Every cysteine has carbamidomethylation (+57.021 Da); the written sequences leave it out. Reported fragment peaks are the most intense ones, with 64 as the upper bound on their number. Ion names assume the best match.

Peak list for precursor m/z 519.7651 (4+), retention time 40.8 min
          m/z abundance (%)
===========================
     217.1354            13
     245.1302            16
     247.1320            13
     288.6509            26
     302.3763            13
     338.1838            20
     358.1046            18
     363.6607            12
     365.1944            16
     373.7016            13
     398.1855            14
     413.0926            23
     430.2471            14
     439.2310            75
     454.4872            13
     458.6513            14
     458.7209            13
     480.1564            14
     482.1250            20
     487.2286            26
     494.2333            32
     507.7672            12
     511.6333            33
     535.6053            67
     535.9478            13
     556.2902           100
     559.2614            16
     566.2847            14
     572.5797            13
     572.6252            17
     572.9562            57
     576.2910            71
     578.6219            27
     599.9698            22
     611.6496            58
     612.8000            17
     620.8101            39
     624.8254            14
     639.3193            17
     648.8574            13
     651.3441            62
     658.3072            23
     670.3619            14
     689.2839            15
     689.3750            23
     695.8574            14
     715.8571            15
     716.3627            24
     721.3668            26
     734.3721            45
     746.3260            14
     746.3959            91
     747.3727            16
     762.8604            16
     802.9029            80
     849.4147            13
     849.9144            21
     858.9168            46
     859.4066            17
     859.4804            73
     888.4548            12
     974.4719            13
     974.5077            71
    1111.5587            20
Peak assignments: 338.18 y2 +YR | 439.23 y3 +T | 576.29 y4 +H | 288.65 y4^2+ | 689.38 y5 +L | 746.40 y6 +G | 373.70 y6^2+ | 859.48 y7 +L | 430.25 y7^2+ | 974.51 y8 +D | 1111.56 y9 +H | 556.29 y9^2+ | 620.81 y10^2+ +E | 734.37 y12^2+ +NI | 802.90 y13^2+ +H | 535.61 y13^3+ | 245.13 b2 +MI | 559.26 y4-NH3 | 217.14 a2 | 365.19 VQH internal | 494.23 HNIE internal
Interpretation: MIVQHNIEHDLGLHTYR (0.99)
Modifications: none
Formula: C91H142N28O26S
Theoretical neutral mass: 2075.0371 Da
Explained intensity: 51%
Bond coverage: 12 of 16
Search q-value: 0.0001
Measured neutral mass: 2075.031 Da

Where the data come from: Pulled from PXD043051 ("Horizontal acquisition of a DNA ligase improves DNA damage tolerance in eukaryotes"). Organism(s): Adineta vaga. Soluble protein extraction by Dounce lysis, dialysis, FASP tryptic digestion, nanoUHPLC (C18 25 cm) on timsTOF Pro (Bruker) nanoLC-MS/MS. Proteins were proteolysed with trypsin. These spectra were measured on timsTOF Pro.